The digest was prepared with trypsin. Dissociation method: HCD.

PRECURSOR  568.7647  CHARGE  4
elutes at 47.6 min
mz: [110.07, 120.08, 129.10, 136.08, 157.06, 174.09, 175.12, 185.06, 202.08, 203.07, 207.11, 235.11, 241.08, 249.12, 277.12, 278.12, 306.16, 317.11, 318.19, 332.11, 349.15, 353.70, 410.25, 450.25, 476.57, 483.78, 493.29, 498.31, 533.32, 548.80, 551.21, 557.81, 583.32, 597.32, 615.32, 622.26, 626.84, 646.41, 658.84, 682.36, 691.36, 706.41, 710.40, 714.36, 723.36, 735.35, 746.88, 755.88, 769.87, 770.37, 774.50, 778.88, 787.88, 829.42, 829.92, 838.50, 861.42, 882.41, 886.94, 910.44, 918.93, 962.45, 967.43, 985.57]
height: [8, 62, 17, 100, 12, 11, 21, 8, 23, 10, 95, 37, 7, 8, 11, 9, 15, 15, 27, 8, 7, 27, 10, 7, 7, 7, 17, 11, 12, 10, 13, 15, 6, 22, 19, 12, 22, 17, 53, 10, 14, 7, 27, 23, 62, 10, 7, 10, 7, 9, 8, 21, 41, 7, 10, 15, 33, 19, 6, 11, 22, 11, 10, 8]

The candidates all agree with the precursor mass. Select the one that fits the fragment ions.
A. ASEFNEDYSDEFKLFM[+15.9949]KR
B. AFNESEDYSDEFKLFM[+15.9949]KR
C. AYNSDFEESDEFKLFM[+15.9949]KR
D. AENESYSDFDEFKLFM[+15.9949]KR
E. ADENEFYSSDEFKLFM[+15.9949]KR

C

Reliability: firm
Peaks accounted for: 120.08 -> Imm-F, 136.08 -> Imm-Y, 174.09 -> int(NS-CO), 175.12 -> y1, 185.06 -> int(SD-H2O), 202.08 -> int(NS), 203.07 -> int(SD), 207.11 -> a2, 235.11 -> b2, 249.12 -> int(FE-CO), 277.12 -> int(FE), 278.12 -> int(YN), 317.11 -> int(NSD), 332.11 -> int(ESD), 349.15 -> b3, 450.25 -> y3, 493.29 -> y7²⁺, 533.32 -> y4-CH4SO, 548.80 -> y8-H2O²⁺, 551.21 -> b5, 557.81 -> y8²⁺, 583.32 -> y9-CH4SO²⁺, 597.32 -> y4, 615.32 -> y9²⁺, 626.84 -> y10-CH4SO²⁺, 646.41 -> y5-CH4SO, 658.84 -> y10²⁺, 691.36 -> y11-CH4SO²⁺, 710.40 -> y5, 714.36 -> y11-H2O²⁺, 723.36 -> y11²⁺, 755.88 -> y12-CH4SO²⁺, 774.50 -> y6-CH4SO, 778.88 -> y12-H2O²⁺, 787.88 -> y12²⁺, 829.42 -> y13-CH4SO²⁺, 829.92 -> y13-CH4SO²⁺+i, 838.50 -> y6, 861.42 -> y13²⁺, 886.94 -> y14-CH4SO²⁺, 918.93 -> y14²⁺, 962.45 -> y15²⁺, 985.57 -> y7